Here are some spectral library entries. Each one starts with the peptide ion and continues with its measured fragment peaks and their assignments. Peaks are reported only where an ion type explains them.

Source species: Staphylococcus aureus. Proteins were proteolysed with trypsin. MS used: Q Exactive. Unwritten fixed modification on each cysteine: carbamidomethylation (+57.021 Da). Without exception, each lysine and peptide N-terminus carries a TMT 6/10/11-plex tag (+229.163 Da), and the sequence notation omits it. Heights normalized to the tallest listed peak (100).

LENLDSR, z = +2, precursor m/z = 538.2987
[102.055, 4] = immonium E
[112.087, 7] = immonium R-NH3
[158.092, 13] = y1-NH3
[175.119, 31] = y1
[230.170, 27] = whole tag
[244.093, 1] = EN internal
[244.140, 3] = y2-H2O
[245.124, 8] = y2-NH3
[262.151, 100] = y2
[315.259, 6] = a1
[343.254, 9] = b1
[360.151, 2] = y3-NH3
[377.177, 1] = y3
[444.302, 2] = a2
[472.296, 11] = b2
[558.344, 3] = a3
[586.339, 20] = b3
[587.279, 1] = y5-NH3
[604.304, 4] = y5
[671.428, 5] = a4
[699.423, 8] = b4
[733.346, 4] = y6
[797.423, 3] = b5-NH3
[814.450, 44] = b5
Certainty: 99%

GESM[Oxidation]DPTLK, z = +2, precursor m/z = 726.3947
[230.170, 26] = whole tag
[287.192, 5] = b1
[376.276, 24] = y1
[388.239, 6] = a2
[416.234, 13] = b2
[489.360, 11] = y2
[503.266, 7] = b3
[586.303, 4] = b4-CH4SO
[590.408, 4] = y3
[669.450, 3] = y4-H2O
[687.461, 100] = y4
[701.329, 81] = b5-CH4SO
[765.328, 18] = b5
[802.487, 5] = y5
[885.526, 3] = y6-CH4SO
[899.431, 5] = b7-CH4SO
[972.556, 5] = y7-CH4SO
[1012.515, 6] = b8-CH4SO
Certainty: 99%

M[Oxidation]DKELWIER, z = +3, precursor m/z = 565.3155
[102.055, 7] = immonium E
[112.087, 9] = immonium R-NH3
[158.092, 11] = y1-NH3
[159.092, 22] = immonium W
[175.119, 100] = y1
[230.170, 52] = whole tag
[287.135, 8] = y2-NH3
[304.162, 6] = y2
[400.219, 4] = y3-NH3
[417.246, 6] = y3
[428.234, 23] = b2-CH4SO
[603.325, 9] = y4
[785.491, 4] = b3-CH4SO
[845.450, 4] = y6
[914.535, 27] = b4-CH4SO
[978.533, 6] = b4
[1027.620, 37] = b5-CH4SO
[1091.616, 12] = b5
[1202.710, 32] = y7
[1213.698, 52] = b6-CH4SO
[1249.701, 4] = a6
[1277.697, 8] = b6
[1317.738, 19] = y8
[1326.783, 20] = b7-CH4SO
[1455.819, 26] = b8-CH4SO
[1519.823, 4] = b8
Certainty: 99%

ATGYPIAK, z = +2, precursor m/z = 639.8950
[136.076, 4] = immonium Y
[183.149, 4] = PI-CO internal
[211.144, 2] = PI internal
[230.170, 66] = whole tag
[273.212, 19] = a1
[282.181, 2] = PIA internal
[301.207, 31] = b1
[322.139, 1] = TGY internal
[374.260, 6] = a2
[376.276, 30] = y1
[402.255, 16] = b2
[419.192, 1] = TGYP internal
[431.281, 3] = a3
[447.313, 39] = y2
[459.276, 36] = b3
[560.397, 7] = y3
[594.345, 49] = a4
[622.340, 65] = b4
[657.450, 100] = y4
[719.392, 7] = b5
[804.482, 7] = a6
[820.514, 9] = y5
[832.476, 18] = b6
[875.522, 2] = a7
[877.534, 16] = y6
[903.513, 11] = b7
[960.573, 1] = y7-H2O
[978.583, 22] = y7
Certainty: 99%

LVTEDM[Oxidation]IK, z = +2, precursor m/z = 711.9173
[230.170, 100] = whole tag
[315.259, 36] = a1
[343.254, 73] = b1
[376.275, 49] = y1
[414.327, 12] = a2
[442.322, 50] = b2
[489.359, 17] = y2
[543.370, 15] = b3
[572.396, 60] = y3-CH4SO
[687.423, 21] = y4-CH4SO
[759.444, 17] = a5
[787.438, 76] = b5
[816.465, 14] = y5-CH4SO
[870.476, 23] = b6-CH4SO
[917.513, 43] = y6-CH4SO
[934.475, 6] = b6
[981.512, 7] = y6
[983.560, 13] = b7-CH4SO
[1016.582, 40] = y7-CH4SO
[1080.578, 6] = y7
Certainty: 99%